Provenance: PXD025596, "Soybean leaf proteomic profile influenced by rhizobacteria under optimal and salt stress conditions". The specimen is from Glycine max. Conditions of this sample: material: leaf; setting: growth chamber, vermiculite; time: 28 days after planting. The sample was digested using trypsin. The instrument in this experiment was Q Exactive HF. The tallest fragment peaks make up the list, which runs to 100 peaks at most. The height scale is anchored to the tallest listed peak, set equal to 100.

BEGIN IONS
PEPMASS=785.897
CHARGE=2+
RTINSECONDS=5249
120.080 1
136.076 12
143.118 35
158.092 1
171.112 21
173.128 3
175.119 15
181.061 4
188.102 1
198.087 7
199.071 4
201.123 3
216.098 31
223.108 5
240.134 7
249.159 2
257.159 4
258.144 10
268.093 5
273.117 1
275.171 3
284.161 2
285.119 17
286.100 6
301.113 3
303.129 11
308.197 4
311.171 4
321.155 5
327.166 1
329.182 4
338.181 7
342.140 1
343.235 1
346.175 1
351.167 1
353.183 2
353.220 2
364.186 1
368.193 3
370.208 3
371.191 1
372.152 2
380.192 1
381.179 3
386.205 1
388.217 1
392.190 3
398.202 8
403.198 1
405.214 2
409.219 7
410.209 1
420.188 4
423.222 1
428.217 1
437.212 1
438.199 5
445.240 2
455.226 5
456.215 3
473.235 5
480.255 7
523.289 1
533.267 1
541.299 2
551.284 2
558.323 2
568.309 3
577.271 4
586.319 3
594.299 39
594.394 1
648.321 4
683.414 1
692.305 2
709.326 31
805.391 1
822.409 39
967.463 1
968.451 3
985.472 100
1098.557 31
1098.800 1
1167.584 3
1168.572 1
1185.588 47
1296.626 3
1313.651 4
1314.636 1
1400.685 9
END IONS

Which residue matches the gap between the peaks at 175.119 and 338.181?
The spacing comes out at 163.062. That corresponds to tyrosine (Y), residue mass 163.063.

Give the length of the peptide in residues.
Residue count: 14.

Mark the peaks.
imm Y = 136.076, a2 = 143.118, y1-NH3 = 158.092, b2 = 171.112, internal-IS-CO = 173.128, y1 = 175.119, internal-SQ-CO = 188.102, internal-SQ-H2O = 198.087, internal-IS = 201.123, internal-SQ = 216.098, b3-H2O = 240.134, b3 = 258.144, internal-SQS-H2O = 285.119, internal-DNA = 301.113, internal-SQS = 303.129, internal-ISQ-H2O = 311.171, y2-NH3 = 321.155, internal-ISQ = 329.182, y2 = 338.181, internal-SIY-H2O = 346.175, internal-SIY = 364.186, b4-H2O = 368.193, internal-DNAA = 372.152, b4 = 386.205, y3-NH3 = 392.190, y7-NH3^2 = 403.198, y3 = 409.219, internal-NAAY = 420.188, a5 = 445.240, b5-H2O = 455.226, b5 = 473.235, y4 = 480.255, a6 = 558.323, b6-H2O = 568.309, y5-NH3 = 577.271, b6 = 586.319, y5 = 594.299, y11-H2O^2 = 648.321, y6-NH3 = 692.305, y6 = 709.326, y7-NH3 = 805.391, y7 = 822.409, y8-H2O = 967.463, y8-NH3 = 968.451, y8 = 985.472, y9 = 1098.557, y10-H2O = 1167.584, y10-NH3 = 1168.572, y10 = 1185.588, y11-NH3 = 1296.626, y11 = 1313.651, y12 = 1400.685

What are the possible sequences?
* GISQSIYLDNAAYR: 99%

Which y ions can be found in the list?
y1, y2, y3, y4, y5, y6, y7, y8, y9, y10, y11 and y12.

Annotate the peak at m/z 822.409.
m/z 822.409 is labelled y7, which refers to the last 7 residues (LDNAAYR), charge 1+.

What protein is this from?
Nucleoside phosphorylase domain-containing protein (LOC100792205, I1K9C4), residues 293 to 306 (other genes whose proteins hold it: 2).

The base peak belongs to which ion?
The ion y8 accounts for m/z 985.472: the last 8 residues (YLDNAAYR), charge 1+.